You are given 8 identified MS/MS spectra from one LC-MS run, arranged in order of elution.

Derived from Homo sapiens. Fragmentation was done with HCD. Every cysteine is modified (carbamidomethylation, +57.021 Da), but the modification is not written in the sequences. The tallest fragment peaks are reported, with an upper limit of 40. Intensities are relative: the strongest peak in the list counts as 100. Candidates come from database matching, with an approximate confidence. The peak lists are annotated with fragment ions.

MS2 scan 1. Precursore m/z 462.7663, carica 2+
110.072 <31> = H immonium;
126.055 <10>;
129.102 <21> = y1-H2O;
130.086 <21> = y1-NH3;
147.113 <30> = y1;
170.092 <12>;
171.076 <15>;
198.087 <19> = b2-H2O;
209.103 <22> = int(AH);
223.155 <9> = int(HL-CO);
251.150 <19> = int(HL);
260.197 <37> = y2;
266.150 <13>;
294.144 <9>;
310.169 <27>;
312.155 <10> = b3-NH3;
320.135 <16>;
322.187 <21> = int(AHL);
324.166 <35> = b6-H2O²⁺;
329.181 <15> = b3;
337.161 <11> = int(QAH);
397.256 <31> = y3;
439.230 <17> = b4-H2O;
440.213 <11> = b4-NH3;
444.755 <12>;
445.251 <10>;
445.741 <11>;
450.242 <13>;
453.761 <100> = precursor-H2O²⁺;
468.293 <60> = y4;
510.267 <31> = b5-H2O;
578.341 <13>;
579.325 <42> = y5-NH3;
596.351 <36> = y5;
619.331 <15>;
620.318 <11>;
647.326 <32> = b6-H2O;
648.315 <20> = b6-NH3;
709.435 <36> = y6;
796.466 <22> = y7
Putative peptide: QSLQAHLK (high, 99%)
Elemental formula: C40H69N13O12
Error: -0.9 ppm
Measured neutral mass: 923.518 Da
Residues the ladder does not order: none

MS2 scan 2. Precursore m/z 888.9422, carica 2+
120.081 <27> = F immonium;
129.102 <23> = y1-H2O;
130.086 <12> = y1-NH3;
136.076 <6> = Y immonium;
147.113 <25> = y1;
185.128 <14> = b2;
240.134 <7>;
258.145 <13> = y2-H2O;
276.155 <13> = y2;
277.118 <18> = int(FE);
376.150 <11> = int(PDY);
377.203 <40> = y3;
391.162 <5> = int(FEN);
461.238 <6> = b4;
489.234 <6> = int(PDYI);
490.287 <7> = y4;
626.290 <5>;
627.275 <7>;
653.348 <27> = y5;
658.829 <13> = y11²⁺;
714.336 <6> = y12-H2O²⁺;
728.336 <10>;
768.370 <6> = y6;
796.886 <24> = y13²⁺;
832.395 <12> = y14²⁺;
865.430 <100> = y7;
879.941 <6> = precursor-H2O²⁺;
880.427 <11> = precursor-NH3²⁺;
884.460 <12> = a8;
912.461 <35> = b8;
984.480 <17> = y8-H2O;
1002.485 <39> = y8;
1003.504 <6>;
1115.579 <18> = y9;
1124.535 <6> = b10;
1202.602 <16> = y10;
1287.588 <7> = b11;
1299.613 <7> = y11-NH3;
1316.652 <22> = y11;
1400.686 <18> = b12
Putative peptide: LAFENSLHPDYITEK (high, 99%)
Elemental formula: C81H121N19O26
Error: -1.8 ppm
Measured neutral mass: 1775.870 Da
Residues the ladder does not order: F3-E4

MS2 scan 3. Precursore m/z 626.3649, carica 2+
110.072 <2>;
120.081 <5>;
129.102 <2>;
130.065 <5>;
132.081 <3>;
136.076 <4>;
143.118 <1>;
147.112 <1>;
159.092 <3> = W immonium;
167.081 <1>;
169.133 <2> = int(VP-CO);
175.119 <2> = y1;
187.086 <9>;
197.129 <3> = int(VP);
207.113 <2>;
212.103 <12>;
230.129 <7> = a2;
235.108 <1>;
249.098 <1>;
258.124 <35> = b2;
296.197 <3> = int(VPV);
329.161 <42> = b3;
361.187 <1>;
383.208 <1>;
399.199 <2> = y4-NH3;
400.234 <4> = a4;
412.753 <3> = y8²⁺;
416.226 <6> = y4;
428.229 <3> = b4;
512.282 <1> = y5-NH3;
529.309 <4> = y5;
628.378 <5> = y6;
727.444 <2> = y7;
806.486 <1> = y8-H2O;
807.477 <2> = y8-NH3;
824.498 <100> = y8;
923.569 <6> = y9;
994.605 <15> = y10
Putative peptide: AWAVPVVLGPSR (high, 99%)
Elemental formula: C59H94N16O14
Error: +1.4 ppm
Measured neutral mass: 1250.715 Da
Residues the ladder does not order: A1-W2, G9-S11

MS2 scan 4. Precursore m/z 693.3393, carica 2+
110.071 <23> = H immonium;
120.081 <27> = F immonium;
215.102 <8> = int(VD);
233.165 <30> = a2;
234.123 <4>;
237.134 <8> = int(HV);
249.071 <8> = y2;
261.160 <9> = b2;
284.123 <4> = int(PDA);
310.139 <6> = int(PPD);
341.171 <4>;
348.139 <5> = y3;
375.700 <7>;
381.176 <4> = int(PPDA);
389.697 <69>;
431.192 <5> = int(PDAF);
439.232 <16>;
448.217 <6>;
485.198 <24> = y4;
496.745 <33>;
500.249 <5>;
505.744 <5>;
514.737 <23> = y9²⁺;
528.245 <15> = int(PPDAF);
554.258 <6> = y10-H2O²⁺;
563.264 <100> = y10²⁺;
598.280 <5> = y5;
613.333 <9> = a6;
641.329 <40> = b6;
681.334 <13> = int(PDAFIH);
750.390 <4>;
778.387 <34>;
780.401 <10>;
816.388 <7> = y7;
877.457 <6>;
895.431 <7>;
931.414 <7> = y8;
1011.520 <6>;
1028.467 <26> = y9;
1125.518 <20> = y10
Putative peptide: FLPPDAFIHVDD (high, 99%)
Elemental formula: C66H92N14O19
Error: -1.6 ppm
Measured neutral mass: 1384.664 Da
Residues the ladder does not order: F1-L2

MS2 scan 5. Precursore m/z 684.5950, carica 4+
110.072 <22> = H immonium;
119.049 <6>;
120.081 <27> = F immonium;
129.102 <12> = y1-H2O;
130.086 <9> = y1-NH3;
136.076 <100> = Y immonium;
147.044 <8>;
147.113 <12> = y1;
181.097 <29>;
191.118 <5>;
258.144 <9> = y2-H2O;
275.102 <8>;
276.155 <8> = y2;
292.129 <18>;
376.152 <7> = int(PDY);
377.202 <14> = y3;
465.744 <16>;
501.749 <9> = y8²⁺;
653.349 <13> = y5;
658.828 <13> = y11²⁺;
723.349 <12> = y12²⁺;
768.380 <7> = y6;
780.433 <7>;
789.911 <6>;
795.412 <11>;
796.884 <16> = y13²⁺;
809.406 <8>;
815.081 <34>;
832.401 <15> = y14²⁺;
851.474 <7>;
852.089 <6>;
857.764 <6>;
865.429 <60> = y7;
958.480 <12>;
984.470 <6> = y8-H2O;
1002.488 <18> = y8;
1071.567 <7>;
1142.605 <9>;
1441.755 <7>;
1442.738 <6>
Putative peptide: LSRYKFYLAFENSLHPDYITEK isolated at M+1 (fairly high, 90%)
Elemental formula: C129H188N30O36
Measured neutral mass: 2734.351 Da (M+1 peak)
Residues the ladder does not order: L1-L8, N12-L14, Y18-I19

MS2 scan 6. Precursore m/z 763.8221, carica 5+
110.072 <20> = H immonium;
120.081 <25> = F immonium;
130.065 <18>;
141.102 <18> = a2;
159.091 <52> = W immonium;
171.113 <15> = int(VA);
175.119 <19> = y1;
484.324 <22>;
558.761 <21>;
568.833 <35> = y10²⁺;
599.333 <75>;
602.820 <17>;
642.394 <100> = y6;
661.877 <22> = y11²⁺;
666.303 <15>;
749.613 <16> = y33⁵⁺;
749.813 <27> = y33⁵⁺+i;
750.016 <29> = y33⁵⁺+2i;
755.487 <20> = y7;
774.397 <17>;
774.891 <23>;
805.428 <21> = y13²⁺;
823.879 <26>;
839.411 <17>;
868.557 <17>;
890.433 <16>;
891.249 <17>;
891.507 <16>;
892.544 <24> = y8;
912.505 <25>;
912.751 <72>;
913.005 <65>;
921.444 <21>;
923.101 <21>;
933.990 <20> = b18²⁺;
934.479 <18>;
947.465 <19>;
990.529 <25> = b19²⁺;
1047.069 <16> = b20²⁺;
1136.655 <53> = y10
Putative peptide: APSGSSRQDTTPTRPTLLILLWTWPFHIPVALSR (fairly high, 90%)
Elemental formula: C176H276N48O47
Error: +1.5 ppm
Measured neutral mass: 3814.074 Da
Residues the ladder does not order: P2-L18, W22-T23, P25-F26, P29-S33

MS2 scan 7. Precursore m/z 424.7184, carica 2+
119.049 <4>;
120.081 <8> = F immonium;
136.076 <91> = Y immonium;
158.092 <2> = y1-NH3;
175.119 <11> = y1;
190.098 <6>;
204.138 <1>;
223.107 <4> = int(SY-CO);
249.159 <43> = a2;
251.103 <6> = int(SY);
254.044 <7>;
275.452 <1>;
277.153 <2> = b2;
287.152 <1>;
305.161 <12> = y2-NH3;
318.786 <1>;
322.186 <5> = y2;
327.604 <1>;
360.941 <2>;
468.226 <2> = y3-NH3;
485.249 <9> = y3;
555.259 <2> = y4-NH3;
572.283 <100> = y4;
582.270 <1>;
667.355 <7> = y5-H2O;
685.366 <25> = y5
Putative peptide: YLSYFR (high, 99%)
Elemental formula: C42H57N9O10
Error: -0.7 ppm
Measured neutral mass: 847.422 Da
Residues the ladder does not order: none

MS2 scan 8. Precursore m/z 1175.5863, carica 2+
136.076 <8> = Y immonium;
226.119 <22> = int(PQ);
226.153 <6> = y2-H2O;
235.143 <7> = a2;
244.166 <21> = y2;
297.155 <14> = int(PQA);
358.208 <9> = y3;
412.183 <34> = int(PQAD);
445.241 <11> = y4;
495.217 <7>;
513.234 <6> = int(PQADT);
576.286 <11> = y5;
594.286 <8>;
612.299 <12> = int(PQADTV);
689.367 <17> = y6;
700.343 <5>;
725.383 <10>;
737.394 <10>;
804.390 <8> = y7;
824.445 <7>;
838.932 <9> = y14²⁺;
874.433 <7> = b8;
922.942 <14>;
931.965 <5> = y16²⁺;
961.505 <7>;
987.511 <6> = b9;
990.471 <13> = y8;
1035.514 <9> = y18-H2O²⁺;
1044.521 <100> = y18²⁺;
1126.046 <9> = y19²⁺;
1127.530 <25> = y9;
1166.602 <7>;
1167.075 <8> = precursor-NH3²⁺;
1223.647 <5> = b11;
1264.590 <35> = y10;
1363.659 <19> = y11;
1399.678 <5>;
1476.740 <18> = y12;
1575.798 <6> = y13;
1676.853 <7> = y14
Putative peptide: VYPQADTVIVHHWDIMSNPK (high, 99%)
Elemental formula: C107H160N28O30S
Error: +0.2 ppm
Measured neutral mass: 2349.158 Da
Residues the ladder does not order: P3-Q4, A5-D6, P19-K20